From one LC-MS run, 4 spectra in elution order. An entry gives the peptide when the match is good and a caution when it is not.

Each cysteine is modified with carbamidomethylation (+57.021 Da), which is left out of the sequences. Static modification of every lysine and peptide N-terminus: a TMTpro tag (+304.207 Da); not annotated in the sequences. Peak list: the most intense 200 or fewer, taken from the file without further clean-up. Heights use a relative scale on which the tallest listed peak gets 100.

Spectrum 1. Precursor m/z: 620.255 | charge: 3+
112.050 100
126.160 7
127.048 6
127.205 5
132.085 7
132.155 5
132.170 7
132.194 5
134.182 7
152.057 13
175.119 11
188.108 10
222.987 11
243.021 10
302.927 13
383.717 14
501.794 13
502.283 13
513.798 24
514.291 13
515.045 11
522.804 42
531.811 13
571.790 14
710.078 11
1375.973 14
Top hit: unknown
Neutral mass: 1857.743 Da

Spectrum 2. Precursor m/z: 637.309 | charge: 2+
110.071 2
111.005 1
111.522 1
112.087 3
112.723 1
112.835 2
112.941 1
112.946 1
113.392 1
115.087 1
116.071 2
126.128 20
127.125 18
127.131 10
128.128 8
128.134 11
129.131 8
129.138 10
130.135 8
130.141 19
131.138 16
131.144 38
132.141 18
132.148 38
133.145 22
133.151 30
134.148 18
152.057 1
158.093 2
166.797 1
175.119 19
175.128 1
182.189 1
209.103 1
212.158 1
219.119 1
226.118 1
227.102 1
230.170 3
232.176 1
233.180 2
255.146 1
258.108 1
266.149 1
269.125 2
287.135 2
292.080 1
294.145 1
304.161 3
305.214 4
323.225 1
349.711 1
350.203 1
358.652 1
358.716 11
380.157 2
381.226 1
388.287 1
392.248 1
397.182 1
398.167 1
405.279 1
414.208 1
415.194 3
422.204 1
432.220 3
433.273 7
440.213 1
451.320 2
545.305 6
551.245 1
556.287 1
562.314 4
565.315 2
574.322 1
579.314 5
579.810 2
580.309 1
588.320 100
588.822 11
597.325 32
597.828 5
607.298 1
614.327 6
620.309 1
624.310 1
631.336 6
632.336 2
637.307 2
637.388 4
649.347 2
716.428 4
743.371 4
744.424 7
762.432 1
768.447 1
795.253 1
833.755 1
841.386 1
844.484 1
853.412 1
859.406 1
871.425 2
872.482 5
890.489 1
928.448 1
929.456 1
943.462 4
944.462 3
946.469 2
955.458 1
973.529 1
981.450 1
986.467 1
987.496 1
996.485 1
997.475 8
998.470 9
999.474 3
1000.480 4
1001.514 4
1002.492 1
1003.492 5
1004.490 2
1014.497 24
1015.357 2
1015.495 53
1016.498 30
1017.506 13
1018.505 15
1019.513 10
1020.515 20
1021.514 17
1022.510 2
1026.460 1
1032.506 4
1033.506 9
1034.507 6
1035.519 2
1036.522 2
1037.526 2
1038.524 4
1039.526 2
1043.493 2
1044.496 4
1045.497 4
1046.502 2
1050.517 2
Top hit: QES[Phospho]LQER
Confidence: 0.95
Alternative assignments: nothing close
Explained intensity: 55%
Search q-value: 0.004
Neutral mass: 1272.603 Da
Marked peaks: R-NH3 immonium = 112.087; tag reporter = 126.128; tag reporter = 127.125; tag reporter = 127.131; tag reporter = 128.128; tag reporter = 128.134; tag reporter = 129.131; tag reporter = 129.138; tag reporter = 130.135; tag reporter = 130.141; tag reporter = 131.138; tag reporter = 131.144; tag reporter = 132.141; tag reporter = 132.148; tag reporter = 133.145; tag reporter = 133.151; tag reporter = 134.148; y(1)-NH3 = 158.093; y(1) = 175.119; y(2)-NH3 = 287.135; y(2) = 304.161; intact tag = 305.214; a(1) = 405.279; y(3)-H2O = 414.208; y(3)-NH3 = 415.194; y(3) = 432.220; b(1) = 433.273; y(4) = 545.305; b(2) = 562.314; precursor-H3PO4++ = 588.320; precursor-H3PO4++ iso1 = 588.822; y(5)-H3PO4 = 614.327; b(3)-H3PO4 = 631.336; b(3)-H3PO4 iso1 = 632.336; precursor++ = 637.307; y(6)-H3PO4 = 743.371; b(4)-H3PO4 = 744.424; b(5)-H3PO4 = 872.482; b(6)-H3PO4 = 1001.514

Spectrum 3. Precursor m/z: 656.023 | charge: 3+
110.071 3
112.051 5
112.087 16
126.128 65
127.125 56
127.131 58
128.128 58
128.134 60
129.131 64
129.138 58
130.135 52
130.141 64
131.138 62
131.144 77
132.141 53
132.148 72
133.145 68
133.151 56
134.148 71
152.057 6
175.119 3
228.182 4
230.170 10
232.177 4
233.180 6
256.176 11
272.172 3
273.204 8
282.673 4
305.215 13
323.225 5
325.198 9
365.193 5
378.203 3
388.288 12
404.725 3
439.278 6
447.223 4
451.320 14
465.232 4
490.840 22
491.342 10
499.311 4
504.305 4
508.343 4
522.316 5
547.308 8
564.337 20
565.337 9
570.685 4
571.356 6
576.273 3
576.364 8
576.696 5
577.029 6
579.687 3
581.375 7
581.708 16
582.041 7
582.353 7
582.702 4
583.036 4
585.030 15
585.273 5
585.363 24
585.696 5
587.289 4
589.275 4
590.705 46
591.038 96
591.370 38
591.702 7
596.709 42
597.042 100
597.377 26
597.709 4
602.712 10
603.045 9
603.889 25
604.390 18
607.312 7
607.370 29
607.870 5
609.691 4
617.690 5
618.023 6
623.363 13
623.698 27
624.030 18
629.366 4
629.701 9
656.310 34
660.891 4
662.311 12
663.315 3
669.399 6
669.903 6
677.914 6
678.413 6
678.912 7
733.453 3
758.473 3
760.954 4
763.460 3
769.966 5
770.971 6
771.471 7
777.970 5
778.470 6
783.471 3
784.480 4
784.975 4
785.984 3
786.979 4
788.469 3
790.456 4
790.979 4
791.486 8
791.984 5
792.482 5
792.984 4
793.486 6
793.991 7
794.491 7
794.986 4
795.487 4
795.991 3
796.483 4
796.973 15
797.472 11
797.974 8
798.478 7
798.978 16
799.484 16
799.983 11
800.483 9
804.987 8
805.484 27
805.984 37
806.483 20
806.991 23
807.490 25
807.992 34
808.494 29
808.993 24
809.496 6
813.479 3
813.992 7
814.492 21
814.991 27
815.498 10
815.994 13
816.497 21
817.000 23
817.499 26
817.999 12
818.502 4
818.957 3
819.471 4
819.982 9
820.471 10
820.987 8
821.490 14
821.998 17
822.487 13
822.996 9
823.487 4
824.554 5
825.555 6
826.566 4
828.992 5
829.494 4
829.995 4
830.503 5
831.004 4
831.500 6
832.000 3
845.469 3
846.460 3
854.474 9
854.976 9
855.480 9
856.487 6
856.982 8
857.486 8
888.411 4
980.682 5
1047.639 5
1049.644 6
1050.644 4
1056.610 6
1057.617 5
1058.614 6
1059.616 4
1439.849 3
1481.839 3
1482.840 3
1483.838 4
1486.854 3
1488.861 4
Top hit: no reliable match
Neutral mass: 1965.047 Da

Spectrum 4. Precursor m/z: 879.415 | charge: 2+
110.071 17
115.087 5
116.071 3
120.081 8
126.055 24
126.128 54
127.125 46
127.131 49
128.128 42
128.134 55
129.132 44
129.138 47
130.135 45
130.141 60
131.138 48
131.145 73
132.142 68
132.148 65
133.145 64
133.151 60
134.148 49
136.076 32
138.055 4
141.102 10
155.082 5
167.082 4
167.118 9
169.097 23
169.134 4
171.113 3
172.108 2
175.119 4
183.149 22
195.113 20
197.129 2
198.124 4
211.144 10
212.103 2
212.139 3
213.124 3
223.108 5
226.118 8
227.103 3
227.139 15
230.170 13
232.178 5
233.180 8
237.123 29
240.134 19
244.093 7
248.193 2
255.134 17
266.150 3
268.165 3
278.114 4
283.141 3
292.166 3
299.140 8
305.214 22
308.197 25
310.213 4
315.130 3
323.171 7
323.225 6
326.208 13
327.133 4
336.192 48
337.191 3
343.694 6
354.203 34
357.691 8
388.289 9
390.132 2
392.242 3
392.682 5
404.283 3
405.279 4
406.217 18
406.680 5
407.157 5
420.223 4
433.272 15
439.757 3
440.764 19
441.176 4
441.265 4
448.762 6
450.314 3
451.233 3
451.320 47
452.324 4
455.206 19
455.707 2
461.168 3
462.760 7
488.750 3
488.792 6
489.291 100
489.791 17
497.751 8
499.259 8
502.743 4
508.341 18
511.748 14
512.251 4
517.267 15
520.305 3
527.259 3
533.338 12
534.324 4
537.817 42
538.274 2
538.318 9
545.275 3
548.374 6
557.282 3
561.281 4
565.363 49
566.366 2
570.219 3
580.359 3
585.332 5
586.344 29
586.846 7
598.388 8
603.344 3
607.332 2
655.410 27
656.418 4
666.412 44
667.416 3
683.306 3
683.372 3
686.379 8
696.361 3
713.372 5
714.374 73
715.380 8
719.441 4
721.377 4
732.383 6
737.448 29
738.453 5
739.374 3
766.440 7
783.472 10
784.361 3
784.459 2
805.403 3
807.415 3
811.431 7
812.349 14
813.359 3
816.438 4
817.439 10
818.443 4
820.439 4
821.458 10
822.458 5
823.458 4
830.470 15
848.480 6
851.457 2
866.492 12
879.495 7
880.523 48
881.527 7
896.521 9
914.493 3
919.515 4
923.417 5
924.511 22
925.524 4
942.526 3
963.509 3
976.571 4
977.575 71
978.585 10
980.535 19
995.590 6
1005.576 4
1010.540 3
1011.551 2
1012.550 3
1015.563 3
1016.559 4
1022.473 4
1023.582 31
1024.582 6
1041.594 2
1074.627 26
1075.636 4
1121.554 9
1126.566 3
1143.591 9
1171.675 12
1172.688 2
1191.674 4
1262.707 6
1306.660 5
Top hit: unknown
Neutral mass: 1756.815 Da

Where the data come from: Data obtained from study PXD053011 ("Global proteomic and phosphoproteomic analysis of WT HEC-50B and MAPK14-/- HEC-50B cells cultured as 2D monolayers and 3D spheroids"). Origin (species): Homo sapiens. The study asks how 3D spheroid culture, which mimics malignant peritoneal effusion, changes the proteome and phosphoproteome of high grade endometrial carcinoma cells, and whether the kinase MAPK14 (p38a) is needed for these changes. Wild type and MAPK14 knockout HEC-50B cells were grown as 2D monolayers or 3D spheroids for 12 days in biological triplicate, then TMTpro 16plex labelled and pooled. These runs are the phosphopeptide-enriched fractions of the pooled plex. Experimental condition: strain: HEC-50B; material: cells; time: 12 days culture; extract: phosphopeptides (Fe-NTA enrichment); mixed conditions: wild type and MAPK14 knockout, 2D monolayer and 3D spheroid; fraction: 2. Protease: trypsin. Instrument: Orbitrap Exploris 480, HCD.